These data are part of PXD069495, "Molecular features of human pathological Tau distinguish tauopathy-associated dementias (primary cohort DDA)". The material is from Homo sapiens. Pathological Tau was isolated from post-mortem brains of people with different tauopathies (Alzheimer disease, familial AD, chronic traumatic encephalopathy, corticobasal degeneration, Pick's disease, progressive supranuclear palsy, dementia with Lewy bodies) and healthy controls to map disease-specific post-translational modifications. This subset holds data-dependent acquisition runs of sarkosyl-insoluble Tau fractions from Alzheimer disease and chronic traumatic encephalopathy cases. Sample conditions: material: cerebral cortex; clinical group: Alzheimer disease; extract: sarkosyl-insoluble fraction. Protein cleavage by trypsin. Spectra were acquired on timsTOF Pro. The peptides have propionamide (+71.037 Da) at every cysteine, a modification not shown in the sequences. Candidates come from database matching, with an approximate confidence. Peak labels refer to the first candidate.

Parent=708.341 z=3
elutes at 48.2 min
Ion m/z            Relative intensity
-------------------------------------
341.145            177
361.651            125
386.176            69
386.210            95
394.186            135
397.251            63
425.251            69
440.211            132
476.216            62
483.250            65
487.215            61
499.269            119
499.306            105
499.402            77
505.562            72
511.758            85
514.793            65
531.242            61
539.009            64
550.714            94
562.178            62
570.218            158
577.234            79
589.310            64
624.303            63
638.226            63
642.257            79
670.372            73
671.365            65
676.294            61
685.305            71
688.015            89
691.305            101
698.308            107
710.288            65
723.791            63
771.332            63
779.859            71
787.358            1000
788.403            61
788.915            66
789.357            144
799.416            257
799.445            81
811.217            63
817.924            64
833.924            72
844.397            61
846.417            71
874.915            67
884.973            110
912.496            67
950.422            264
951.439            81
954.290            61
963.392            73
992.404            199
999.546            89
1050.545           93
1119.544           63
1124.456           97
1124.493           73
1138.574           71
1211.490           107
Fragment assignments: y7 (787.358) | y7++ (394.186) | y8 +Y (950.422) | y9 +C (1124.456) | y10 +S (1211.490) | b6 (670.372) | b7 +E (799.416) | b8 +I (912.496) | b9 +S (999.546) | internal-PEN (341.145)
Proposed peptides:
1. AKEVLEEISCYPENNDAK: 0.90
Theoretical neutral mass: 2121.9888 Da
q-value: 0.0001
Species: Homo sapiens
Precursor neutral mass: 2122.001 Da